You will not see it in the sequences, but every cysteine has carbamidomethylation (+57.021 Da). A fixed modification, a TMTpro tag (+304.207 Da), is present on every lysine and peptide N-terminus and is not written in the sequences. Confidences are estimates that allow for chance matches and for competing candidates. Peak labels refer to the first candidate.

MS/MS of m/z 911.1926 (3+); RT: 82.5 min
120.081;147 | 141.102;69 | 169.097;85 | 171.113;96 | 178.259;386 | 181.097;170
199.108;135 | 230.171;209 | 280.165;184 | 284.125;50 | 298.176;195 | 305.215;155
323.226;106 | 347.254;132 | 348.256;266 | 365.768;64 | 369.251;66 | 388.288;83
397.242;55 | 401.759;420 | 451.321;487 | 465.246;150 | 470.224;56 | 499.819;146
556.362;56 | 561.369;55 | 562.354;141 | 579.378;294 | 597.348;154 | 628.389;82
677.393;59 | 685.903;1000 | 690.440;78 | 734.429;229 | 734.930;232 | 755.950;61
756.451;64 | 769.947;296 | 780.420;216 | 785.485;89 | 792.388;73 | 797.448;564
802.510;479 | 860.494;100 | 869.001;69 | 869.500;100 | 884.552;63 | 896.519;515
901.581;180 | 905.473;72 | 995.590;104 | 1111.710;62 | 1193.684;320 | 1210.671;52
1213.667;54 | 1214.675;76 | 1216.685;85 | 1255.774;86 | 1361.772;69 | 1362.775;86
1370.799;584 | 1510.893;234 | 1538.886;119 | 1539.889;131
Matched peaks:
- b10^2, 685.903
- b10, 1370.799
- y3, 797.448
- y4, 896.519
- y1, 451.321
- b4, 802.510
- b4^2, 401.759
- y7, 1193.684
- b12^2, 769.947
- y2, 579.378
- a12, 1510.893
- b11^2 M+1, 734.930
- b11^2, 734.429
- y3-17, 780.420
- PIS internal, 298.176
- PIS-18 internal, 280.165
- b5, 901.581
- PT-18 internal, 181.097
- whole tag, 305.215
- y7^2, 597.348
- b6^2, 499.819
- y2-17, 562.354
- PT internal, 199.108
- b12 M+1, 1539.889
- b12, 1538.886
- y5, 995.590
- b14^2 M+1, 869.500
- PT-28 internal, 171.113
- b4-17, 785.485
- b9, 1255.774
- y9 M+1, 1362.775
- PA internal, 169.097
- b9^2, 628.389
- b14^2, 869.001
- PA-28 internal, 141.102
- y9, 1361.772
- b5-17, 884.552
- b7, 1111.710
- b10-17^2, 677.393
- b7^2, 556.362
- PISGD internal, 470.224
- VPIS internal, 397.242
- y2-18, 561.369
- DPA internal, 284.125
Potential peptides:
- LRLDVPISGDPAPTVVW(+31.99)QK (very likely)
PTMs: dioxidation on W17; Bond coverage: 13 of 18; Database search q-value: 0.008; From protein: Myosin-binding protein C, cardiac-type (Mybpc3, O70468); Taxon: Mus musculus; Order not shown by the fragments: L1-D4, S8-G9, P13-T14

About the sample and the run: The sample was taken from Mus musculus. Sample details: material: heart. Peptides were generated by digestion with trypsin. Run on Orbitrap Fusion Lumos, fragmented with HCD.